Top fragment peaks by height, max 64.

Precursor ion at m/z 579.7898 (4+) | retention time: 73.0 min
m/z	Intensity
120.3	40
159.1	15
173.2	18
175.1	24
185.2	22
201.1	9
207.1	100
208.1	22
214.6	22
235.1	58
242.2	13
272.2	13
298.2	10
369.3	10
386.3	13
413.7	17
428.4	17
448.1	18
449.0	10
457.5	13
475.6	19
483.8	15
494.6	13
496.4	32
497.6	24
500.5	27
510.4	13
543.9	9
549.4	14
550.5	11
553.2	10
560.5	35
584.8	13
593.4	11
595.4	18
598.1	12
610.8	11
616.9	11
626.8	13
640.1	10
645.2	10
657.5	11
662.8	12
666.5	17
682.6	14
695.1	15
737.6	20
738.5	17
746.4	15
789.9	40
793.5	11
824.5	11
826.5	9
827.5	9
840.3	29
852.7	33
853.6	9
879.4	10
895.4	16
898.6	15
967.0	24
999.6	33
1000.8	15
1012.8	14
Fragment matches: y1+ +R at 175.1 | y4+ +AHI at 496.4 | y5+ +V at 595.4 | y5++ at 298.2 | y6+ +A at 666.5 | y7+ +A at 737.6 | y7++ at 369.3 | y9+ +FD at 999.6 | y9++ at 500.5 | y11++ +SV at 593.4 | b2+ +SF at 235.1 | a2+ at 207.1 | y8+ or b17-H2O++ at 852.7 | immonium F at 120.3 | y9+ isotope at 1000.8
Possible identities: {"SFAPERADDAASVFDAAVAHIR": "firm"}
Intensity explained: 37%
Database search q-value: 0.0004
Source protein: Transcription-repair-coupling factor (mfd, A0AAX3WE50)
Position in protein: 402-423
Organism: Methylorubrum extorquens
Observed mass: 2315.130 Da
Stretches of unproven order: S1-F2, A3-A11, S12-V13, F14-D15, A19-I21

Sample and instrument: Biological source: Methylorubrum extorquens PA1. Conditions of this sample: strain: PA1; material: bacterial cells. Peptides were produced with trypsin as the protease. Spectra from Orbitrap Fusion, fragmentation method HCD. Fragments were measured at unit resolution, so match them within 0.5 m/z.